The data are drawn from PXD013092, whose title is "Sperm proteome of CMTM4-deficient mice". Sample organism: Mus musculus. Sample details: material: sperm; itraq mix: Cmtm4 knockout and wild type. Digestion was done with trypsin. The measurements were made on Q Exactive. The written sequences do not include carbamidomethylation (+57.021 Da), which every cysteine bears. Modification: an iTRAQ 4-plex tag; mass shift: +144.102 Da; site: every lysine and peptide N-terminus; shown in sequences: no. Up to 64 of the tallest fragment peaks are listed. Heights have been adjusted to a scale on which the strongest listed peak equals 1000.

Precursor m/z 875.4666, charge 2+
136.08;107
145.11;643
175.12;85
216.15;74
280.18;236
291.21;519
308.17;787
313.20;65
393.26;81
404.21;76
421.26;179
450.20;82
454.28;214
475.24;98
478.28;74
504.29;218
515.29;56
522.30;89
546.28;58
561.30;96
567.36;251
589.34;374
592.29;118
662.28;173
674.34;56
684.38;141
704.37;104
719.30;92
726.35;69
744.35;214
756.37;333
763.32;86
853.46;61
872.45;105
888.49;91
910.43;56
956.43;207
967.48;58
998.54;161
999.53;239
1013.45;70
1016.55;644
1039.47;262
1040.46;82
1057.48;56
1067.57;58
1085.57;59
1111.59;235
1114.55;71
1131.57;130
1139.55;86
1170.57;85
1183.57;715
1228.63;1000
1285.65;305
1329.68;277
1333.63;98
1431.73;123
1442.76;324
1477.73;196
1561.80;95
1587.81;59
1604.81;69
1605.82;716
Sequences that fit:
1) YITPDQLADLYK, carrying a sodium ion in place of a proton (+21.982 Da) at an undetermined site: 90%
From protein: Alpha-enolase (Eno1, P17182)
Species: Mus musculus
Neutral mass: 1748.919 Da
Labelled peaks: {"y9": 1228.63, "b1": 308.17, "b9": 1183.57, "y7": 1016.55, "tag ion": 145.11, "y1": 291.21, "y11": 1442.76, "y10": 1329.68, "y3": 567.36, "y7-NH3": 999.53, "a1": 280.18, "b3-H2O": 504.29, "y2": 454.28, "b2": 421.26, "int PDQLAD[+21.9819]": 662.28, "y7-H2O": 998.54, "y8": 1131.57, "immonium Y": 136.08, "y4": 704.37, "y6": 888.49, "b3": 522.30, "int QLAD[+21.9819]": 450.20, "a2": 393.26, "y8-NH3": 1114.55}